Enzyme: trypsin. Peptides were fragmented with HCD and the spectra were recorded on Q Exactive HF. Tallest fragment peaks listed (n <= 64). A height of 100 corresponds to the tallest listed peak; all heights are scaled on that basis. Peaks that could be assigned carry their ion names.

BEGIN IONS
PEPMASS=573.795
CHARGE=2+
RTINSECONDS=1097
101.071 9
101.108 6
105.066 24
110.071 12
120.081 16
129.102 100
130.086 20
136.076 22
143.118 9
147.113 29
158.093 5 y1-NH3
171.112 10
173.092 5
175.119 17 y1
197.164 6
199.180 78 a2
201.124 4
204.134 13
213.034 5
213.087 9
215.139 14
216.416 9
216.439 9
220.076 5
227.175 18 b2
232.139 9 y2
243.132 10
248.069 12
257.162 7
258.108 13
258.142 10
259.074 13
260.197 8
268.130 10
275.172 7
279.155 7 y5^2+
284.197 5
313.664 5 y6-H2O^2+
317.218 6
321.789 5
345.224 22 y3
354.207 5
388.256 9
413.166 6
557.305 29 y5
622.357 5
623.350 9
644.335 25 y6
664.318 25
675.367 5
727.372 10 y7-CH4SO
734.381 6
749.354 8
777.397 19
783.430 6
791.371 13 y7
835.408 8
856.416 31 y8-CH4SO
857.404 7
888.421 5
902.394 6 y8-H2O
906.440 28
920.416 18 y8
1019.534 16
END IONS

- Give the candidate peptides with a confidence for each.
  LIEM[Oxidation]SPDLGR, probability 0.99

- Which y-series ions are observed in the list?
  y1, y2, y3, y5, y6, y7 and y8.

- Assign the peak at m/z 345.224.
  Identity of m/z 345.224: y3 - the last 3 residues (LGR), charge 1+.

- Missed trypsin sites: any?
  No, none.